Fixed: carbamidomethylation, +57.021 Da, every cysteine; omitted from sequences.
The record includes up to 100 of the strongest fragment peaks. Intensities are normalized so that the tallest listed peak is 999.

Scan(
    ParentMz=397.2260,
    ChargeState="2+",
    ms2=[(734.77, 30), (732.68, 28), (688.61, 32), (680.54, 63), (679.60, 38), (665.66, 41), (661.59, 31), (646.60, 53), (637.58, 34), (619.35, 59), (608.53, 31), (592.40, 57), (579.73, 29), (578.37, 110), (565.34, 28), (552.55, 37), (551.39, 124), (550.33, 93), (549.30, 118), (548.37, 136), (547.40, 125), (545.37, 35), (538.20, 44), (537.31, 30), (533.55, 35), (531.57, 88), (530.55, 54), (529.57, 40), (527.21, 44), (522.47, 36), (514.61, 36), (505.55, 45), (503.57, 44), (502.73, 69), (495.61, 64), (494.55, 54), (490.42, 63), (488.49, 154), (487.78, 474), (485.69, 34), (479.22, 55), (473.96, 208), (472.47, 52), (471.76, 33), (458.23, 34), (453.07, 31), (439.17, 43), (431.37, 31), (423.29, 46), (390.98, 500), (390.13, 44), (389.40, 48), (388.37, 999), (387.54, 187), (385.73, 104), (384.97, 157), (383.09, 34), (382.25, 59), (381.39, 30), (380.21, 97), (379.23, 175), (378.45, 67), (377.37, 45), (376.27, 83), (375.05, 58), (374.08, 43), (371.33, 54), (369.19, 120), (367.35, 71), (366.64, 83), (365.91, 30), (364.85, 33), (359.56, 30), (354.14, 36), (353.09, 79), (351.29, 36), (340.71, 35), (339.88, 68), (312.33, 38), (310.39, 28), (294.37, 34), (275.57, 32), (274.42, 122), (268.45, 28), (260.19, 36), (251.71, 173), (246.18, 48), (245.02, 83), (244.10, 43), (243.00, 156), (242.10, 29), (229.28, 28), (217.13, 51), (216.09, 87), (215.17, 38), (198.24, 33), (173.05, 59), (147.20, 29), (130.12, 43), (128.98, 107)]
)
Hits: no confident match

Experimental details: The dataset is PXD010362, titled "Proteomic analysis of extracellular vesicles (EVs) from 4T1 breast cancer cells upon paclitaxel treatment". Sample from Mus musculus. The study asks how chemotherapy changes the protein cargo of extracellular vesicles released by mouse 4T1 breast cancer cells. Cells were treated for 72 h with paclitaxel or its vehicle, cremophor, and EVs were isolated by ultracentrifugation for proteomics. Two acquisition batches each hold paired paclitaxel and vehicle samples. Sample conditions: strain: 4T1; material: extracellular vesicles; treatment: paclitaxel; time: 72 h; medium: EV-depleted medium with 5% FBS. Note that the instrument was LTQ Orbitrap Elite. MS2 resolution: low (0.5 m/z tolerance).